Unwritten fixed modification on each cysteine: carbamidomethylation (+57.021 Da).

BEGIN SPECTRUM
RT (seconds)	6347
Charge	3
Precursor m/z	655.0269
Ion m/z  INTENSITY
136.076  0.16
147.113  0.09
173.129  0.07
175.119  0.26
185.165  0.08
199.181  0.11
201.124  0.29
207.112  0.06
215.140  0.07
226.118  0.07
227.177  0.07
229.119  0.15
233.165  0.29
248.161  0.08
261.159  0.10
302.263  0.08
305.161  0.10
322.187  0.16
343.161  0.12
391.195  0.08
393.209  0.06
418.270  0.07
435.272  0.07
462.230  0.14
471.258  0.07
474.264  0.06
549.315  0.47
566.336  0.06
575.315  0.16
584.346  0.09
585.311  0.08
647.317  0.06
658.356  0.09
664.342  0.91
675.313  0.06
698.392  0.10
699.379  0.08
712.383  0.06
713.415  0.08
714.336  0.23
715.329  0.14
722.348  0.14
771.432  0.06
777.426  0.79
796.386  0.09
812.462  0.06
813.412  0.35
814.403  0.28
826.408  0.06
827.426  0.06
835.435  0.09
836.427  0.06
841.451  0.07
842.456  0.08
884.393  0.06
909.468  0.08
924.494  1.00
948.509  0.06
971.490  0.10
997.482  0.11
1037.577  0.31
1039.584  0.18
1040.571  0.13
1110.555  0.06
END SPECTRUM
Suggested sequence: DINKQDVLLFIDNIFR
Probability correct: 99%
Cleavages seen: 13 of 15; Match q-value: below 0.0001; From protein: ATP synthase subunit beta, chloroplastic (atpB, D1J7B4); Residues: 251-266; Protein's organism: Ectocarpus siliculosus; Observed mass: 1962.059 Da
Fragment assignments: 175.119 y1, 322.187 y2, 435.272 y3, 549.315 y4, 664.342 y5, 777.426 y6, 924.494 y7, 1037.577 y8, 229.119 b2, 343.161 b3, 471.258 b4, 714.336 b6, 813.412 b7, 1039.584 b9, 305.161 y2-NH3, 647.317 y5-NH3, 796.386 b7-NH3, 909.468 b8-NH3, 585.311 b10-NH3++, 201.124 a2, 199.181 LL-CO internal, 227.177 LL internal, 233.165 LF-CO internal, 261.159 LF internal

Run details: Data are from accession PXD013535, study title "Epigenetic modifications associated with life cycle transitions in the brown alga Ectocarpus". Sample source (organism): Ectocarpus siliculosus. Sample conditions: strain: Ec32; material: histones from isolated nuclei; extract: acid-extracted histones, SDS-PAGE gel band, protease digest. Digested with trypsin. Recorded with HCD fragmentation (instrument: Q Exactive HF-X).